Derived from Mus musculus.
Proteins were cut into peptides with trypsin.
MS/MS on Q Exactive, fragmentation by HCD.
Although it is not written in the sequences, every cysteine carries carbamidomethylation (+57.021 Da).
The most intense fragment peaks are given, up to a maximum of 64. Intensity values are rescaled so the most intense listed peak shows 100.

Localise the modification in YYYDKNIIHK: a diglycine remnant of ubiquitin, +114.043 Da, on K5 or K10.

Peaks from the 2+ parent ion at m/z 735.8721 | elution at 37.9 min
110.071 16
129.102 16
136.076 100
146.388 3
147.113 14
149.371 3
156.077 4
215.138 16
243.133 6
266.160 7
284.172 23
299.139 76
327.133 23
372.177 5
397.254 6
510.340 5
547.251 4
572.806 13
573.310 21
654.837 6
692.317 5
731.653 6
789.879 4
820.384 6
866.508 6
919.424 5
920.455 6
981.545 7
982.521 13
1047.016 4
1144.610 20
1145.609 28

Site = K5; peptide = YYYDK[GG]NIIHK. The ions y1 at 147.113, y2 at 284.172 and y3 at 397.254 fit K5 and not K10.

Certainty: almost certain
Marked peaks:
110.07 → immonium H
129.10 → y1-H2O
136.08 → immonium Y
147.11 → y1
266.16 → y2-H2O
284.17 → y2
299.14 → a2
327.13 → b2
397.25 → y3
510.34 → y4
572.81 → y8++
981.55 → y7
1144.61 → y8